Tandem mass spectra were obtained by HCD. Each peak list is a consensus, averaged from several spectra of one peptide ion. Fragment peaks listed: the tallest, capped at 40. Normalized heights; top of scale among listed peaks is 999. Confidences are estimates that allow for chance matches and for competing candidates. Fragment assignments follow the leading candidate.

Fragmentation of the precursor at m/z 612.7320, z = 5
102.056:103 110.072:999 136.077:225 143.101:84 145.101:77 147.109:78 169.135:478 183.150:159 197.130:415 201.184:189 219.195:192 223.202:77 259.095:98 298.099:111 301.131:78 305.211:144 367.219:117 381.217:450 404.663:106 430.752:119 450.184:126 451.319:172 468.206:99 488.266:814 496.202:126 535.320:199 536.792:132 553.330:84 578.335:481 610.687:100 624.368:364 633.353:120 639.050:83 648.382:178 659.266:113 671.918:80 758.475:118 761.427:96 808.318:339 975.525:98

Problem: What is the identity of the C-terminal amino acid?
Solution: Methionine (M)

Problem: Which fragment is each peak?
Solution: 102.056 imm. E | 110.072 imm. H | 136.077 imm. Y | 169.135 int. PV-CO | 197.130 int. PV | 298.099 int. C[Carbamidomethyl]H | 301.131 int. HY | 305.211 cleaved tag | 381.217 b4²⁺ | 404.663 y6²⁺ | 430.752 b5²⁺ | 450.184 y3 | 488.266 b6²⁺ | 496.202 int. PTC[Carbamidomethyl]H | 535.320 b9³⁺ | 536.792 b7²⁺ | 553.330 b2 | 578.335 b10³⁺ | 610.687 b11³⁺ | 624.368 b3 | 648.382 b12³⁺ | 659.266 int. PTC[Carbamidomethyl]HY | 758.475 int. PVK[iTRAQ8plex]E | 761.427 b4 | 808.318 y6 | 975.525 b6

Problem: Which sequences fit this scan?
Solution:
1. [iTRAQ8plex]-TFAHVDPVK[iTRAQ8plex]EPIPVIPTC[Carbamidomethyl]HYM [confident]

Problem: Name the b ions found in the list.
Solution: b2, b3, b4, b5, b6, b7, b9, b10, b11 and b12.